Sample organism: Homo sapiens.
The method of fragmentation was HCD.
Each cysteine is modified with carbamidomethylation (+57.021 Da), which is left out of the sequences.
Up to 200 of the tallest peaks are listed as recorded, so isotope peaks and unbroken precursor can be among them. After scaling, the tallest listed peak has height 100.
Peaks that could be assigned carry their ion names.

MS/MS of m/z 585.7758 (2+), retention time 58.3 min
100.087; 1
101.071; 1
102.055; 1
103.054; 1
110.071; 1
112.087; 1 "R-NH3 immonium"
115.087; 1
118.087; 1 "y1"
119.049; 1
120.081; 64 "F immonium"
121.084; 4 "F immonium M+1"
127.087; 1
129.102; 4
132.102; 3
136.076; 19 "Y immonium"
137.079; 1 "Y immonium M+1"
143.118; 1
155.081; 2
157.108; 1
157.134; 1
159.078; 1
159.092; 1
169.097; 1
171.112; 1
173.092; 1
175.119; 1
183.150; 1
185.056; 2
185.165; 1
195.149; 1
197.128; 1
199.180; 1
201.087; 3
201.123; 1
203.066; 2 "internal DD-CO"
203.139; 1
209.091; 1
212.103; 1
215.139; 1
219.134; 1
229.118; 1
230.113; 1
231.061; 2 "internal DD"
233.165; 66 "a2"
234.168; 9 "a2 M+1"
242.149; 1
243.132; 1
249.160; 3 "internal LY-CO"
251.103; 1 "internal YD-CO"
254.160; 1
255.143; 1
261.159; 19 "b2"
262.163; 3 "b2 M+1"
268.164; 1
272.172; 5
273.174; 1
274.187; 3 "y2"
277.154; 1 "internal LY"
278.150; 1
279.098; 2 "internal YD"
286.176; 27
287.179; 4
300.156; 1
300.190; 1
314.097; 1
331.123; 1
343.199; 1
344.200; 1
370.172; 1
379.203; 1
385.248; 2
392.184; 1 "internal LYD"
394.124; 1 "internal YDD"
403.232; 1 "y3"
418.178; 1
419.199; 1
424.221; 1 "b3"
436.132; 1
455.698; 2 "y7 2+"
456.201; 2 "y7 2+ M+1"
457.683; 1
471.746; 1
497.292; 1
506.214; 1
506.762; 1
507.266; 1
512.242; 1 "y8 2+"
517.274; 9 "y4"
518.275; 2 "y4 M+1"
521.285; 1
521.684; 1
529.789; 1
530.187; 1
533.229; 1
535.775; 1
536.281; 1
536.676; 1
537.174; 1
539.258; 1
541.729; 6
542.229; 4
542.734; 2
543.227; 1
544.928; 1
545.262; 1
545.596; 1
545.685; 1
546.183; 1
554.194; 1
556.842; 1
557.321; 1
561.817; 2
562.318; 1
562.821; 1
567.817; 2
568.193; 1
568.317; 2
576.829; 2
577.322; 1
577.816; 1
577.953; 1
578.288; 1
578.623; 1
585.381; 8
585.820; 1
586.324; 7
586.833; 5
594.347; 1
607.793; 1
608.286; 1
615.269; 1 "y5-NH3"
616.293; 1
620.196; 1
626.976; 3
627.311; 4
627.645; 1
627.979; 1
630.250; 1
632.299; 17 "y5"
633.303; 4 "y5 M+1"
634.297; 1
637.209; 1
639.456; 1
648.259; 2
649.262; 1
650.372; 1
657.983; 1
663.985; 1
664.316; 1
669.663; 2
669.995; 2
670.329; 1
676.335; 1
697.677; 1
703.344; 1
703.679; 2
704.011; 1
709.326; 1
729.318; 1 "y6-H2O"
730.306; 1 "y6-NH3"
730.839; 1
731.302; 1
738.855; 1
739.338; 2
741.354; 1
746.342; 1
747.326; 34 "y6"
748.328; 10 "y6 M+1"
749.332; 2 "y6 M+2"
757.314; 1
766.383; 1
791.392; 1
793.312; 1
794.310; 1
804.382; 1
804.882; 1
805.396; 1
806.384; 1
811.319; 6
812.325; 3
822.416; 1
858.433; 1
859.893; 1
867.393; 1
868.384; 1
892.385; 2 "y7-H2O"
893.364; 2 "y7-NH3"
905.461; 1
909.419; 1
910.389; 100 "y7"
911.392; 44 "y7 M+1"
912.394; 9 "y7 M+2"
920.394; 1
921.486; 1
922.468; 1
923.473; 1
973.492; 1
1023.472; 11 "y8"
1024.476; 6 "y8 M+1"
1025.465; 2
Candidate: FLYDDNQ[+0.9840]RV [0.60]; or FLYDDN[+0.9840]QRV [0.35]